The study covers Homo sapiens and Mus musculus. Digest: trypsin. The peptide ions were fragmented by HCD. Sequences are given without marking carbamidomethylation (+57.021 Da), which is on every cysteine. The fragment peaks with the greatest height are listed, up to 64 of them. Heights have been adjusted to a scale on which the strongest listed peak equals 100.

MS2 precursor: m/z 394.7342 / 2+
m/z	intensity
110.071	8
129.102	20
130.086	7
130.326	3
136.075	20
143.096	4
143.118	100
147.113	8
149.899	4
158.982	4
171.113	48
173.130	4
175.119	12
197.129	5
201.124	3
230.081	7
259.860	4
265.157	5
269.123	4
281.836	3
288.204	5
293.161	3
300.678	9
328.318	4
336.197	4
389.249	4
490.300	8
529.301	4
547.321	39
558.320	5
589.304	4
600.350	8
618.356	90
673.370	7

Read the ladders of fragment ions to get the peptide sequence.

Neutral mass 787.454 Da (precursor m/z 394.7342, 2+).

y ions, from the C-terminus, starting at water plus a proton (19.018):
y1 175.119: +156.101 = R
y2 288.204: +113.085 = L/I
y3 389.249: +101.045 = T
y4 490.300: +101.051 = T
y5 547.321: +57.021 = G
y6 618.356: +71.035 = A
Last y ion to whole peptide (MH+): 170.11 = a gap consistent with A + V, or G + L/I

Result: (170.11 Da)AGTTLR, incomplete where a mass is shown. Any L could be I.

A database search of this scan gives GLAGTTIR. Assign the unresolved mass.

GL accounts for the 170.11 gap (calc. 170.106).
Peptide mass: 787.455 Da (calculated).

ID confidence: 0.99
Fragment annotation: 143.118 -> a2 | 618.356 -> y6 | 171.113 -> b2 | 547.321 -> y5 | 175.119 -> y1 | 300.678 -> y6-H2O^2 | 490.300 -> y4 | 600.350 -> y6-H2O | 265.157 -> y5-H2O^2 | 288.204 -> y2 | 529.301 -> y5-H2O | 389.249 -> y3